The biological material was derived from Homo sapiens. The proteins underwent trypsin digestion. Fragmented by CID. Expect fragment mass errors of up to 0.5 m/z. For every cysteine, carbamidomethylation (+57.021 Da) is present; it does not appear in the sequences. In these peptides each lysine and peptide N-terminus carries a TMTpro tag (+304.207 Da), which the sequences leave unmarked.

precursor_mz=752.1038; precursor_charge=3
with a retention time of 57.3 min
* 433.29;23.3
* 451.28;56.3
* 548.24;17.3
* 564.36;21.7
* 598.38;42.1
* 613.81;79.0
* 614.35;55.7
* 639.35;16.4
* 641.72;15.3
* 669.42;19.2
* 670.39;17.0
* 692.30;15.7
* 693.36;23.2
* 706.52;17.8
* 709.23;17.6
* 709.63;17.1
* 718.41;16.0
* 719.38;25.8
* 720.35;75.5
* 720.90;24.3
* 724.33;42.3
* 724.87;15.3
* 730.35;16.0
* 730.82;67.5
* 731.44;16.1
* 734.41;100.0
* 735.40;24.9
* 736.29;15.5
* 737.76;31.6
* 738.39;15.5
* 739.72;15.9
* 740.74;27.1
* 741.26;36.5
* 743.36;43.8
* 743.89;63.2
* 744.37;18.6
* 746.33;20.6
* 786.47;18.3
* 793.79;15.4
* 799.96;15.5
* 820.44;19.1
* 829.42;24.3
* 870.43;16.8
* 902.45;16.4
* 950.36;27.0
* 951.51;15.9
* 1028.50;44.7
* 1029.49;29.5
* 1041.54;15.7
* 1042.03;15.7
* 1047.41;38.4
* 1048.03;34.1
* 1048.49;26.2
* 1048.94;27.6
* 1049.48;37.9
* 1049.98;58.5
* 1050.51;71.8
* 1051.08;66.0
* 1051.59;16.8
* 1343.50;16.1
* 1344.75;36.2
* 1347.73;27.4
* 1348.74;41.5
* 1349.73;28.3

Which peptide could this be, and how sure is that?
KVQFDGTNSAFK
How sure: 0.99

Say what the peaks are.
y1-H2O 433.29, y1 451.28, y2 598.38, b5++ 613.81, y3 669.42, b7++ 693.36, a1 or y10++ 709.63, y4-H2O 738.39, p-H2O+++ 746.33, b9++ 793.79, b10++ 829.42, y5 870.43, b11++ 902.45, y7 1028.50, y7 M+1 1029.49

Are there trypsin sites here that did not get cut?
1 altogether: after K1.

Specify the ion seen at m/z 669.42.
The signal at m/z 669.42 corresponds to y3, namely the last 3 residues (AFK), charge 1+.